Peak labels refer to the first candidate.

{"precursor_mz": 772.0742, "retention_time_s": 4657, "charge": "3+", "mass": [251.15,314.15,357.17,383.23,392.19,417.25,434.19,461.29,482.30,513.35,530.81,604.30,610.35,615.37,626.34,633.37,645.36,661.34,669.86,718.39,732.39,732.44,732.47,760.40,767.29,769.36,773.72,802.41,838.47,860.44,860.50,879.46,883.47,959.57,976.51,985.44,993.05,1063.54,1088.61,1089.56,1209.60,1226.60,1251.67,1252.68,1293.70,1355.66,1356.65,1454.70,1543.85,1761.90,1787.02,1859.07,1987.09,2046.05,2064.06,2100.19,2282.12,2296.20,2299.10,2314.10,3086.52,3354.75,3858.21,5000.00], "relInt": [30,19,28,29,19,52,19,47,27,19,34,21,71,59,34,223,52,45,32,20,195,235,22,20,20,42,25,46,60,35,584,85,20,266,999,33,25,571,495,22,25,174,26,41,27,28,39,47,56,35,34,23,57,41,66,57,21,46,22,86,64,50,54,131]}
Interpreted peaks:
976.51: y8
1063.54: y9
1088.61: b10
959.57: b9
732.39: y6
1226.60: y10
879.46: y7
2064.06: y18
417.25: y3
645.36: y5
461.29: b4
661.34: b12-NH3²⁺
2046.05: y18-H2O
1356.65: y11 iso1
626.34: b11²⁺
669.86: b12²⁺
251.15: b2
1355.66: y11
1251.67: b11
1209.60: y10-NH3
883.47: b16-NH3²⁺
718.39: b13²⁺
Shortlist:
#1 IHPISAVQIEYSPFSLDIER (confidence 0.99)
Mods: none
Cleavages seen: 10 of 19
Order not fixed by the main ion series: I1-H2, P3-I4, S5-I9, L16-D17, I18-R20

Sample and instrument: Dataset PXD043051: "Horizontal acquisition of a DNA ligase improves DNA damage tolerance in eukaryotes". This one is from Adineta vaga. Conditions of this sample: material: whole animal soluble protein extract. The peptides result from digestion with trypsin. Instrument = timsTOF Pro.